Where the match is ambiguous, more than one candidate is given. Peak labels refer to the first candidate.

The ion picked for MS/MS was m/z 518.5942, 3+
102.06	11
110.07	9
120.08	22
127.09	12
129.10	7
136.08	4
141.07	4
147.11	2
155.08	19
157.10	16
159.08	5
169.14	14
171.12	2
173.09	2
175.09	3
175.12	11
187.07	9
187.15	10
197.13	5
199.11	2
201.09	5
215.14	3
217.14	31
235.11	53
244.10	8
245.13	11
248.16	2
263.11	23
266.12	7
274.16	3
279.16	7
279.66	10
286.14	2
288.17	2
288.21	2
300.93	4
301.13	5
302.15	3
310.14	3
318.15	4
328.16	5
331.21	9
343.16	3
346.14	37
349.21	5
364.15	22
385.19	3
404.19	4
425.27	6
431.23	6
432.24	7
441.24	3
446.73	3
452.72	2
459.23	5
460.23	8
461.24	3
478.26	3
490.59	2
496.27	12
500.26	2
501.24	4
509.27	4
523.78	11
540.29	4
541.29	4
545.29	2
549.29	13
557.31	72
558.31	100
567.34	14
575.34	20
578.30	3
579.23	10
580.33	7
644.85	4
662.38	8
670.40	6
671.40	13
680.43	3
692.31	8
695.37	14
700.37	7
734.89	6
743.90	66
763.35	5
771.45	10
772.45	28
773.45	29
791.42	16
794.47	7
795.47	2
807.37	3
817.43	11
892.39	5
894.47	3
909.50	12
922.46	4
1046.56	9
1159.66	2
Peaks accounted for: 791.42 is y7, 549.29 is y5, 102.06 is E immonium, 579.23 is b4, 110.07 is H immonium, 692.31 is b5, 662.38 is y6, 129.10 is y1-H2O, 892.39 is b7, 349.21 is y3, 763.35 is b6, 301.13 is b2, 136.08 is Y immonium, 478.26 is y4, 147.11 is y1, 248.16 is y2
Top candidate: HYYDLAEIAETTK
Reliability: good, 90%
Close rivals: -
Modifications: none
Elemental formula: C70H104N16O24
Monoisotopic mass: 1552.7409 Da
Precursor mass error: +12.7 ppm
Explained intensity: 11%
Neutral mass: 1552.761 Da
Likely interfering peptide: VGEGPFPTELHDNIAAHIR, charge 4, m/z 519.03; its peaks: 157.10 is b2, 175.12 is y1, 286.14 is b3, 288.21 is y2, 343.16 is b4, 425.27 is y3, 567.34 is y5, 680.43 is y6, 794.47 is y7, 909.50 is y8, 1046.56 is y9

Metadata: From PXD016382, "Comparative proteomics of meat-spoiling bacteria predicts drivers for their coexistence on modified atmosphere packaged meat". Experimental condition: material: bacterial cells; medium: meat simulation medium; time: exponential growth phase. Cleavage enzyme: trypsin. Setup: Q Exactive HF-X, HCD.